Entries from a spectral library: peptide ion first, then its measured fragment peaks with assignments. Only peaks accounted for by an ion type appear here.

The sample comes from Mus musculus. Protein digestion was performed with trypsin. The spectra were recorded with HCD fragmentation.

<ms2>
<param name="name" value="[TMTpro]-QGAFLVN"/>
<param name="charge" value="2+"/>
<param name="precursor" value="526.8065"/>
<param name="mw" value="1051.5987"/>
<productMz>120.081 185.165 213.160 215.103 232.129 233.165 261.160 433.273 490.295 533.338 561.332 680.406 708.399 793.490 821.483 892.558 920.553</productMz>
<abundance>26 3 2 4 12 1 1 4 5 2 33 6 100 6 66 1 8</abundance>
<ann>"imm F" "internal-LV-CO" "internal-LV" "y_2-NH3" "y_2" "internal-FL-CO" "internal-FL" "b_1" "b_2" "a_3" "b_3" "a_4" "b_4" "a_5" "b_5" "a_6" "b_6"</ann>
</ms2>
Assignment confidence: firm

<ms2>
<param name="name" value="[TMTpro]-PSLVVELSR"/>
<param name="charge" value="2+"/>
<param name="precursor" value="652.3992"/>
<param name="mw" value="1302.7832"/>
<productMz>158.093 175.119 245.125 262.151 305.214 358.209 375.235 489.300 602.384 603.347 643.395 701.452 702.413 800.521 815.499 902.530 929.563 1042.645 1129.677</productMz>
<abundance>19 69 27 13 33 16 65 18 52 13 50 89 23 48 13 21 100 24 18</abundance>
<ann>"y_1-NH3" "y_1" "y_2-NH3" "y_2" "tag ion" "y_3-NH3" "y_3" "b_2" "b_3" "y_5" "precursor-H2O++" "b_4" "y_6" "b_5" "y_7" "y_8" "b_6" "b_7" "b_8"</ann>
</ms2>
Assignment confidence: firm

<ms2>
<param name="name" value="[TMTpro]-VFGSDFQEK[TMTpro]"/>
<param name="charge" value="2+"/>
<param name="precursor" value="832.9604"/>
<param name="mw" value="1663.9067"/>
<productMz>305.215 376.288 404.283 451.321 551.352 580.363 608.374 691.395 695.405 708.422 810.433 823.956 855.491 929.506 957.503 970.518 1057.554 1085.560 1114.571 1214.603 1261.641</productMz>
<abundance>38 37 98 47 28 29 12 7 10 19 71 21 62 7 21 14 20 32 42 39 100</abundance>
<ann>"tag ion" "a_1" "b_1" "y_1" "b_2" "y_2" "b_3" "y_3-NH3" "b_4" "y_3" "b_5" "precursor-H2O++" "y_4" "a_6" "b_6" "y_5" "y_6" "b_7" "y_7" "b_8" "y_8"</ann>
</ms2>
Assignment confidence: firm

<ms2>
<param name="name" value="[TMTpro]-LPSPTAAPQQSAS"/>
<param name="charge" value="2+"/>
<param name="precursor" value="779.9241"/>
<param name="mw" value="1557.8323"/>
<productMz>159.076 198.087 198.124 216.098 226.119 257.124 305.214 354.177 374.167 390.304 392.177 418.299 441.209 512.246 525.267 584.373 599.278 600.262 602.384 617.289 688.326 782.474 800.485 843.527 853.511 871.522 914.564 924.548 942.558 1167.669</productMz>
<abundance>2 3 5 5 37 3 5 32 6 9 5 62 9 7 5 3 5 5 22 25 5 3 12 6 5 38 10 3 100 7</abundance>
<ann>"y_2-H2O" "internal-QS-H2O" "internal-PQ-CO" "internal-QS" "internal-PQ" "internal-QQ" "tag ion" "internal-PQQ" "y_4-H2O" "a_1" "y_4" "b_1" "internal-PQQS" "internal-PQQSA" "internal-PSPTAA" "b_3-H2O" "y_6-H2O" "y_6-NH3" "b_3" "y_6" "y_7" "b_5-H2O" "b_5" "a_6" "b_6-H2O" "b_6" "a_7" "b_7-H2O" "b_7" "b_9"</ann>
</ms2>
Assignment confidence: firm

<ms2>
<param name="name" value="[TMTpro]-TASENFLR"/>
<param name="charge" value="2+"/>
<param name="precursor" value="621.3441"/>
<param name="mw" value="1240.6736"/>
<productMz>120.081 175.119 271.177 549.314 612.339 693.375 807.417 836.427 954.486 1067.570</productMz>
<abundance>100 45 7 20 12 17 32 13 27 14</abundance>
<ann>"imm F" "y_1" "y_2-NH3" "y_4" "precursor-H2O++" "b_4" "b_5" "y_7" "b_6" "b_7"</ann>
</ms2>
Assignment confidence: firm